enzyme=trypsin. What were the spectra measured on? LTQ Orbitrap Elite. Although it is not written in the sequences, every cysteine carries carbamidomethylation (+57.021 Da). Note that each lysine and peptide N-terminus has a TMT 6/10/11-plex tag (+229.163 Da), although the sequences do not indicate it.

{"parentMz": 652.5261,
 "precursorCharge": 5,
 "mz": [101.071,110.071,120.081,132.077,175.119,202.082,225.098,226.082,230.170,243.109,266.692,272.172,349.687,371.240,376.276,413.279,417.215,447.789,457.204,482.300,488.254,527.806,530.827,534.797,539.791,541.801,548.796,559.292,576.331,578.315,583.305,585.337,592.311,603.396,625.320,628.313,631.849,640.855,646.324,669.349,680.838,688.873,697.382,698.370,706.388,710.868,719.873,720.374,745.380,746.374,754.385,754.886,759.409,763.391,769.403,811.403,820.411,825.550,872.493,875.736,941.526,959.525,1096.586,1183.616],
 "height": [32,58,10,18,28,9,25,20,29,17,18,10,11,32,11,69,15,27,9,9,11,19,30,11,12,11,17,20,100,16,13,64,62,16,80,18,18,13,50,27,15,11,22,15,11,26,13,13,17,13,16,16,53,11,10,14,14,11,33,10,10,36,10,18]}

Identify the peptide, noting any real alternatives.
EEASLLSHSPGTSNQNQPCS(+79.97)PKPVR
Confidence: 99%

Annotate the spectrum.
y(1) at 175.119 | y(3) at 371.240 | y(5) at 825.550 | y(5)++ at 413.279 | y(8)++ at 625.320 | y(8)+++ at 417.215 | y(10)++ at 746.374 | b(2) at 488.254 | b(3) at 559.292 | b(4) at 646.324 | b(5) at 759.409 | b(6) at 872.493 | b(7) at 959.525 | b(8) at 1096.586 | b(8)++ at 548.796 | b(9) at 1183.616 | b(9)++ at 592.311 | b(11)++ at 669.349 | b(12)++ at 719.873 | b(13)++ at 763.391 | b(14)++ at 820.411 | y(6)-H3PO4++ at 447.789 | y(7)-H3PO4++ at 527.806 | y(8)-H3PO4++ at 576.331 | y(9)-NH3++ at 680.838 | y(10)-H3PO4++ at 697.382 | b(4)-H2O at 628.313 | b(8)-H2O++ at 539.791 | b(9)-H2O++ at 583.305 | b(12)-H2O++ at 710.868 | b(13)-H2O++ at 754.385 | b(14)-H2O++ at 811.403 | int(SN) at 202.082 | int(SH) at 225.098 | int(NQ) at 243.109 | int(PGTSN) at 457.204 | Q immonium at 101.071 | H immonium at 110.071 | intact tag at 230.170 | b(12)++ isotope at 720.374 | b(13)-H2O++ isotope at 754.886

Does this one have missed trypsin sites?
There are none.

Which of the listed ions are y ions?
y1, y3, y5, y8 and y10.

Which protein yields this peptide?
mRNA (2'-O-methyladenosine-N(6)-)-methyltransferase (Pcif1, A6JXC6), residues 11 to 35.